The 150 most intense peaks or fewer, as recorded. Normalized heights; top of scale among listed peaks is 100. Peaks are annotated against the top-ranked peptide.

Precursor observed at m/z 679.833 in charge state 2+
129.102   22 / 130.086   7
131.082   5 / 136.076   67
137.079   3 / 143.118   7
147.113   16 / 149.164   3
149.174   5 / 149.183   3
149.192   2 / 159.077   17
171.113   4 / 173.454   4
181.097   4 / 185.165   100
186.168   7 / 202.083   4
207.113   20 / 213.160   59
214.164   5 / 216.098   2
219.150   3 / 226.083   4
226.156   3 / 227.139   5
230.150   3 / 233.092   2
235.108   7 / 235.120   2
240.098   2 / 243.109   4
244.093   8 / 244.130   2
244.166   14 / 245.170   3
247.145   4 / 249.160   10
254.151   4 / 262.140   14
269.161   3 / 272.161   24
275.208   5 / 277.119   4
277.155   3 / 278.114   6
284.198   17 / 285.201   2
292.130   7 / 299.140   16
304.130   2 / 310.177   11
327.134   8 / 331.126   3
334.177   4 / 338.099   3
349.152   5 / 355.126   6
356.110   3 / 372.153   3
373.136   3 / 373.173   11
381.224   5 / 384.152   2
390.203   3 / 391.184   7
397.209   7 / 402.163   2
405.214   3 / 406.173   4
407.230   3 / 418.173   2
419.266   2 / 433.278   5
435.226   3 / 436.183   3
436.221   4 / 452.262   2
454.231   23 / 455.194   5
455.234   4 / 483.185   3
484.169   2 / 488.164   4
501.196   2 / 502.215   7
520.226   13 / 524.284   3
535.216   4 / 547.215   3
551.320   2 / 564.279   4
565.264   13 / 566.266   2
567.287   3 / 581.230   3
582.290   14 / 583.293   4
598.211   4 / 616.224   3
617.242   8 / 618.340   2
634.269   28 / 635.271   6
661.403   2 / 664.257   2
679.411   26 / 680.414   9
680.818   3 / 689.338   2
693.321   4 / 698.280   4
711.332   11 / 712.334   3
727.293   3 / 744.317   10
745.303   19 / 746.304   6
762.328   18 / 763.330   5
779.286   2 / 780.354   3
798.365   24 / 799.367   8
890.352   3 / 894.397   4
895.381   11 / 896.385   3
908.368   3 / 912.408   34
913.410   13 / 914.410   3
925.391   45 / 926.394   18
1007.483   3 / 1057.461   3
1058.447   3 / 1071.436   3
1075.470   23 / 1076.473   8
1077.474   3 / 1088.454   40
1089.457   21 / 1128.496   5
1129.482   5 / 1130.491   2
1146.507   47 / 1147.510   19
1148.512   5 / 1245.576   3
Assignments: 147.11 -> y1 | 310.18 -> y2 | 397.21 -> y3 | 454.23 -> y4 | 582.29 -> y5 | 711.33 -> y6 | 798.37 -> y7 | 912.41 -> y8 | 1075.47 -> y9 | 1146.51 -> y10 | 1245.58 -> y11 | 213.16 -> b2 | 284.20 -> b3 | 129.10 -> y1-H2O | 130.09 -> y1-NH3 | 436.22 -> y4-H2O | 564.28 -> y5-H2O | 565.26 -> y5-NH3 | 693.32 -> y6-H2O | 780.35 -> y7-H2O | 894.40 -> y8-H2O | 895.38 -> y8-NH3 | 1057.46 -> y9-H2O | 1058.45 -> y9-NH3 | 1128.50 -> y10-H2O | 1129.48 -> y10-NH3 | 185.17 -> a2 | 143.12 -> int. VA-CO | 171.11 -> int. VA | 202.08 -> int. NS | 207.11 -> int. AY-CO | 235.11 -> int. AY | 278.11 -> int. YN | 331.13 -> int. NSE | 334.18 -> int. VAY | 349.15 -> int. AYN | 402.16 -> int. SEQG | 436.18 -> int. AYNS | 136.08 -> imm Y | 137.08 -> imm Y isotope | 186.17 -> a2 isotope | 214.16 -> b2 isotope | 285.20 -> b3 isotope | 455.23 -> y4 isotope | 566.27 -> y5-NH3 isotope | 583.29 -> y5 isotope | 712.33 -> y6 isotope | 799.37 -> y7 isotope | 896.39 -> y8-NH3 isotope | 913.41 -> y8 isotope | 914.41 -> y8 2nd isotope | 1076.47 -> y9 isotope | 1077.47 -> y9 2nd isotope | 1130.49 -> y10-NH3 isotope | 1147.51 -> y10 isotope | 1148.51 -> y10 2nd isotope
Proposed peptides:
#1 LVAYNSEQGSYK [high]
Monoisotopic mass: 1357.6514 Da
From protein: ABC transporter, substrate-binding protein, family 5 (HMPREF0397_0770, D5RC35)
Order not fixed by the main ion series: none
Another precursor seems to contribute: TGIYYQNEEDK (2+), giving 159.08 -> b2 | 262.14 -> y2 | 272.16 -> b3 | 391.18 -> y3 | 435.23 -> b4 | 520.23 -> y4 | 634.27 -> y5 | 762.33 -> y6 | 925.39 -> y7 | 1088.45 -> y8

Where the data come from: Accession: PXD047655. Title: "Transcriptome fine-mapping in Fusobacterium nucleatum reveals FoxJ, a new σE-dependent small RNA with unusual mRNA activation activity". The sample derives from Fusobacterium nucleatum subsp. nucleatum ATCC 23726. Recorded for this sample: strain: ATCC 23726; material: cells; genome: NZ_CP028109.1. The sample was digested using trypsin. The mass spectrometer used was Orbitrap Fusion, with HCD as the fragmentation method.